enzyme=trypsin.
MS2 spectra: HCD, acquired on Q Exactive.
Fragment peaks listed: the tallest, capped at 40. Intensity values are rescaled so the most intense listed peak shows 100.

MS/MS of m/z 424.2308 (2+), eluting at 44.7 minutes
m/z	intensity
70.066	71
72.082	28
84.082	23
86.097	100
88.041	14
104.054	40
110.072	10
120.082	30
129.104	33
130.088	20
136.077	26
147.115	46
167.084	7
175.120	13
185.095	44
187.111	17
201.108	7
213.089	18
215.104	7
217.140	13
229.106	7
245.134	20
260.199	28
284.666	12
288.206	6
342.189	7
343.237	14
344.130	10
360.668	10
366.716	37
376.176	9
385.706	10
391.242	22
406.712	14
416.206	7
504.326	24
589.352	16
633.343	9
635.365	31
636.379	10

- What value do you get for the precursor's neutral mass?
  846.447 Da [(m/z − 1.00728) × 2].

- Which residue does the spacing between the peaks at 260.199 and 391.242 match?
  The residue mass of methionine (M) is 131.040, which matches the gap of 131.043.

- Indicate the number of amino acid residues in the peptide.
  Number of residues: 7.

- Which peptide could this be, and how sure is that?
  DPMIMLK
Match confidence: 99%

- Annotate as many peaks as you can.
  70.066 -> imm. P, 84.082 -> imm. K-NH3, 86.097 -> imm. L/I, 88.041 -> a1+, 104.054 -> imm. M, 129.104 -> y1-H2O+, 130.088 -> y1-NH3+, 147.115 -> y1+, 185.095 -> a2+, 213.089 -> b2+, 217.140 -> int(MI-CO), 245.134 -> int(MI), 260.199 -> y2+, 342.189 -> int(PMI), 344.130 -> b3+, 366.716 -> y6++, 376.176 -> int(MIM), 391.242 -> y3+, 504.326 -> y4+, 635.365 -> y5+

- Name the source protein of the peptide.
  WD40 repeat-containing protein SMU1 (SMU1, Q2TAY7), residues 101 to 107.